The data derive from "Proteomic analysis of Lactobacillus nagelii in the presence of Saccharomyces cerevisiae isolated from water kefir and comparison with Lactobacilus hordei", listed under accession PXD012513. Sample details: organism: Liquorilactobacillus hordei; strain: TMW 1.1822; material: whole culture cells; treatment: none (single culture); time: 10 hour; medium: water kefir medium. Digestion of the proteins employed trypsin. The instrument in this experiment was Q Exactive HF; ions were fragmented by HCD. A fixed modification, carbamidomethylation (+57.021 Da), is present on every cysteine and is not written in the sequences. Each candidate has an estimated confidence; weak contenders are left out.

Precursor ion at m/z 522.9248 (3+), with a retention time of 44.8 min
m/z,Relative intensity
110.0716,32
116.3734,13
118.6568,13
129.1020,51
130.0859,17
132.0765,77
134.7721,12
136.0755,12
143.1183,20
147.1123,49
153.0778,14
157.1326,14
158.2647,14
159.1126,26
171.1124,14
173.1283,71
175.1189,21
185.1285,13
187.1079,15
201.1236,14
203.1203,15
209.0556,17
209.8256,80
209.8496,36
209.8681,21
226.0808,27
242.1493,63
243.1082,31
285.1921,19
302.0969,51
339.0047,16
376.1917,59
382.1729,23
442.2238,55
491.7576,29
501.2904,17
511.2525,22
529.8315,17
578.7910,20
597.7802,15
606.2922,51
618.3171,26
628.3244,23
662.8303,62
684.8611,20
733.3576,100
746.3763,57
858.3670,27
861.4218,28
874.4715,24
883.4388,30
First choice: NQLNDVHQEISNR
Reliability: 99%
Elemental formula: C63H103N23O24
Precursor error: -1.3 ppm
Cleavages seen: 8 of 12
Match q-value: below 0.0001
Source protein: IrrE N-terminal-like domain-containing protein (BSQ50_11860, A0A3S6QZ85)
Position in protein: 341-353
Taxon: Liquorilactobacillus nagelii
Precursor neutral mass: 1565.753 Da
Order not fixed by the main ion series: N1-Q2, N4-D5, E9-I10, S11-N12
Assigned peaks: y1 at 175.1189, y3 at 376.1917, y5 at 618.3171, y6 at 746.3763, y7 at 883.4388, y7++ at 442.2238, y8++ at 491.7576, y10++ at 606.2922, y11++ at 662.8303, b2 at 243.1082, y10-NH3++ at 597.7802, b2-NH3 at 226.0808, H immonium at 110.0716